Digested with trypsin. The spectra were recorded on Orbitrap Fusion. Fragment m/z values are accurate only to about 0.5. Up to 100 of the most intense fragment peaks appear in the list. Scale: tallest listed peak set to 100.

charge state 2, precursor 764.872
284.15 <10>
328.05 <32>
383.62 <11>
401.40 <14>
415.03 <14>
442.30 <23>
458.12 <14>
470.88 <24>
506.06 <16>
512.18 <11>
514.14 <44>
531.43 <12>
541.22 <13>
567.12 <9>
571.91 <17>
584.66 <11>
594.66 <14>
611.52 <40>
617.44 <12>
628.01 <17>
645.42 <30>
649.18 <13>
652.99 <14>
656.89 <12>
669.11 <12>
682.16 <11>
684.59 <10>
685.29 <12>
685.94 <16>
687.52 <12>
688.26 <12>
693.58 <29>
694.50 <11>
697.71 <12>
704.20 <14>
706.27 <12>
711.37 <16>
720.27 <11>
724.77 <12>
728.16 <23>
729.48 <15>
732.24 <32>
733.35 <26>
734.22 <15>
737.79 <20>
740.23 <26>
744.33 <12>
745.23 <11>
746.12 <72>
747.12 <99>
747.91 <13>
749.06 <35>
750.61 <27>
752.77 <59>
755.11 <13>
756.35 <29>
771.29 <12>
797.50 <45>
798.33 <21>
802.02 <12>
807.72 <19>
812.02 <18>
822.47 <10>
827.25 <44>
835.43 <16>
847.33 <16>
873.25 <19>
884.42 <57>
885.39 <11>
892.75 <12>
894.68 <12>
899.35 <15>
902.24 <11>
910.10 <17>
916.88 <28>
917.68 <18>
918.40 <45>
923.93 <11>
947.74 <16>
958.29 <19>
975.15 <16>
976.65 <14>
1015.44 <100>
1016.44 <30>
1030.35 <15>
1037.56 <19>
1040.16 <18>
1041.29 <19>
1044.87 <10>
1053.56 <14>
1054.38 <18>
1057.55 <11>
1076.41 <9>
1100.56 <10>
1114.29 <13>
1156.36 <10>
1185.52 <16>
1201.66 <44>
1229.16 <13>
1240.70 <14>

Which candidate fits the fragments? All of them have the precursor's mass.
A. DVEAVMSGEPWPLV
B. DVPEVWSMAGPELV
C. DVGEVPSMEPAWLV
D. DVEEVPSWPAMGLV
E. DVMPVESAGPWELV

A
b and y ions that find a matching peak: 14 for A, 2 for B, 3 for C, 4 for D and 1 for E.

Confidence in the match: near certain, 99%
Matched peaks: y(3)+ (328.05); b(4)+ (415.03); b(5)+ or y(4)+ (514.14); y(5)+ (611.52); b(6)+ (645.42); b(7)+ (732.24); y(6)+ (740.23); b(8)-H2O+ (771.29); y(7)+ (797.50); y(7)+ isotope (798.33); y(8)+ (884.42); y(8)+ isotope (885.39); b(9)+ (918.40); y(9)+ (1015.44); y(9)+ isotope (1016.44); y(11)+ (1185.52); b(11)+ (1201.66)